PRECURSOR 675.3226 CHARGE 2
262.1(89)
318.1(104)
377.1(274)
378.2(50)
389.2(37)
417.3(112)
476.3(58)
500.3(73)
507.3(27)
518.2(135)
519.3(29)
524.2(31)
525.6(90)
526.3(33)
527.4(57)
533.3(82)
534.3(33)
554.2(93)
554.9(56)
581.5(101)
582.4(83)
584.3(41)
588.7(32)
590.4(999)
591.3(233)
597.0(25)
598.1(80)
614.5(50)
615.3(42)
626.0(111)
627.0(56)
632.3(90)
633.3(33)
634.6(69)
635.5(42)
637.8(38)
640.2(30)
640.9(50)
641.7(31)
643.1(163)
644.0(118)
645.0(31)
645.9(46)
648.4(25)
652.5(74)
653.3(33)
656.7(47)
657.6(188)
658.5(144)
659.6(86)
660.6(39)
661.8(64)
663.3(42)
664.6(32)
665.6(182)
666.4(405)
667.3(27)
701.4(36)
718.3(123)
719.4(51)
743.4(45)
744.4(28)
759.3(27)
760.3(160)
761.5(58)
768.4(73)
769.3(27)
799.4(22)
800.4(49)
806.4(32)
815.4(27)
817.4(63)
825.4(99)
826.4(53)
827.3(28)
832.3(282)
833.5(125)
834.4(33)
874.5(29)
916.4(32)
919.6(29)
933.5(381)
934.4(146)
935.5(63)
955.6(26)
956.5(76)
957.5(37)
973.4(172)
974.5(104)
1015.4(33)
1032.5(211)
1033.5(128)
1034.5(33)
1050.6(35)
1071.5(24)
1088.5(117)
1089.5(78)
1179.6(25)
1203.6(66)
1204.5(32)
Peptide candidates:
#1 VAM[+15.9949]VTNQGGVDDK	very strong
Mods: oxidation on M3 | Elemental formula: C54H92N16O22S | Precursor mass error: +1.0 ppm | Matched intensity: 62% | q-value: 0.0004 | Stretches of unproven order: none
Annotation: [(262.1, "y2"), (318.1, "b3"), (377.1, "y3"), (378.2, "y3 isotope"), (389.2, "a4"), (417.3, "b4"), (476.3, "y4"), (500.3, "b5-H2O"), (518.2, "b5"), (519.3, "b5 isotope"), (533.3, "y5"), (534.3, "y5 isotope"), (590.4, "y6 or y11++"), (626.0, "y12++"), (632.3, "b6"), (633.3, "b6 isotope"), (666.4, "precursor-H2O++"), (718.3, "y7"), (719.4, "y7 isotope"), (743.4, "b7-NH3"), (744.4, "b7-NH3 isotope"), (760.3, "b7"), (761.5, "b7 isotope"), (799.4, "b8-H2O"), (800.4, "b8-NH3"), (817.4, "b8"), (832.3, "y8"), (833.5, "y8 isotope"), (874.5, "b9"), (916.4, "y9-NH3"), (933.5, "y9"), (934.4, "y9 isotope"), (956.5, "b10-NH3"), (957.5, "b10-NH3 isotope"), (973.4, "b10"), (974.5, "b10 isotope"), (1015.4, "y10-NH3"), (1032.5, "y10"), (1033.5, "y10 isotope"), (1071.5, "b11-NH3"), (1088.5, "b11"), (1089.5, "b11 isotope"), (1179.6, "y11"), (1203.6, "b12"), (1204.5, "b12 isotope")]

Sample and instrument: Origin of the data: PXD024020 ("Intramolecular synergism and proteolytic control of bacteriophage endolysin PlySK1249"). The study covers Streptococcus agalactiae FSL S3-026 and Streptococcus dysgalactiae subsp. equisimilis SK1249. For digestion, trypsin was used. Fragment tolerance: 0.5 m/z.